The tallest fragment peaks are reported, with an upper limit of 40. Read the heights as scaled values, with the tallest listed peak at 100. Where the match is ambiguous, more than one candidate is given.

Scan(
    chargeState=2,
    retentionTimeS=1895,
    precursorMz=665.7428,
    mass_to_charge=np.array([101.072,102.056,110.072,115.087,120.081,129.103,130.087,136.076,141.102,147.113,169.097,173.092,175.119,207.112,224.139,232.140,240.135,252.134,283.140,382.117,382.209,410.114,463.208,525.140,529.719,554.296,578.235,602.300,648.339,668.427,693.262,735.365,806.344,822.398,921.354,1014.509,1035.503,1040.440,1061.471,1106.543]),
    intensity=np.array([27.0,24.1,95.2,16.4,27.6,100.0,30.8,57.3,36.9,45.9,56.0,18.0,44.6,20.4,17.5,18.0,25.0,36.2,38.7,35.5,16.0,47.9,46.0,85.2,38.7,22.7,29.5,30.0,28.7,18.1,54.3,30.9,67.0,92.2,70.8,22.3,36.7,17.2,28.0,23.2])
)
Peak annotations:
- 175.119: y1
- 232.140: y2
- 463.208: y4
- 578.235: y5
- 693.262: y6
- 806.344: y7
- 529.719: y9²⁺
- 410.114: b3
- 525.140: b4
- 382.117: a3
- 102.056: immonium E
- 110.072: immonium H
Sequence: C[+39.9949]EHDLDDC[+57.0215]AGR
ID confidence: 75%

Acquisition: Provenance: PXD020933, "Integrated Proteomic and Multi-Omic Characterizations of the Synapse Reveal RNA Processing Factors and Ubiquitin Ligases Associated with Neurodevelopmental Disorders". The study covers Homo sapiens and Mus musculus. Recorded for this sample: strain: hiPSC-derived induced neurons; material: induced neurons; time: 3 weeks; extract: postsynaptic density fraction. Digestion of the proteins employed trypsin. The measurements used Q Exactive as the mass spectrometer and HCD for fragmentation.